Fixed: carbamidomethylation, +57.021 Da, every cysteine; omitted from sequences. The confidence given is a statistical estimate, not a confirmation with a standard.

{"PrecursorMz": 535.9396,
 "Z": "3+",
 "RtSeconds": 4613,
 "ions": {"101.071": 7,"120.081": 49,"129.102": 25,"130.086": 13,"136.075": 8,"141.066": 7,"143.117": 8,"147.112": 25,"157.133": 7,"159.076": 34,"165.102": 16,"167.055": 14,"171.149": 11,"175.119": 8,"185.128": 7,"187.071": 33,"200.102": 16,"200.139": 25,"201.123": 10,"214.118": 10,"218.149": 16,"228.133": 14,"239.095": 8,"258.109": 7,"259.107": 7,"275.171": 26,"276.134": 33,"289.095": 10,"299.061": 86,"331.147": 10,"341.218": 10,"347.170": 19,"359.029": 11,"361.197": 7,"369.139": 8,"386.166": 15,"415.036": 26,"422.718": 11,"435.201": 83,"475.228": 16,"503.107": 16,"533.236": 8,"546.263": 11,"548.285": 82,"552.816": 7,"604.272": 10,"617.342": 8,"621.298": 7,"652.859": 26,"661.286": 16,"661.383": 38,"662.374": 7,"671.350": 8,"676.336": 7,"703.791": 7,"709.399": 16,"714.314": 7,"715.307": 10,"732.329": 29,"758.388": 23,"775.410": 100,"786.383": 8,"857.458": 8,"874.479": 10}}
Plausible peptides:
  FQAQADAVNLICGAK	very high
Elemental formula: C69H112N20O22S
Bond coverage: 12 of 14
Measured neutral mass: 1604.797 Da
Order taken from the database: F1-Q2, N9-L10
Peak labels:
y7 775.410
y4 435.201
y5 548.285
imm(F) 120.081
internal AD-28 159.076
b2 276.134
internal AD 187.071
b7 732.329
y3 275.171
y1 147.112
y1-18 129.102
y2-18 200.139
y7-17 758.388
b3 347.170
y2 218.149
b6 661.286
internal QA 200.102
b4 475.228
internal AQAD 386.166
internal NL 228.133
y1-17 130.086
b5 546.263
internal VN 214.118
internal CGA 289.095
y2-17 201.123
y8 874.479
internal NLI 341.218
b7-17 715.307
y8-17 857.458
b2-17 259.107
internal ADA 258.109
b7-18 714.314
imm(Q) 101.071

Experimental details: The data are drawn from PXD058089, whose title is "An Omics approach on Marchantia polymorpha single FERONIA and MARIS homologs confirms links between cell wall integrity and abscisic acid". The sample derives from Marchantia polymorpha. Recorded for this sample: run type: fraction series; material: thallus with rhizoids; pooled conditions: Tak-1, Tak-2, Mpfer-1, Mpmri-1; extract: strong cation exchange fractionation; fraction: SCX fraction 5. Enzyme used for proteolysis: trypsin. MS2 spectra: HCD, acquired on Q Exactive Plus.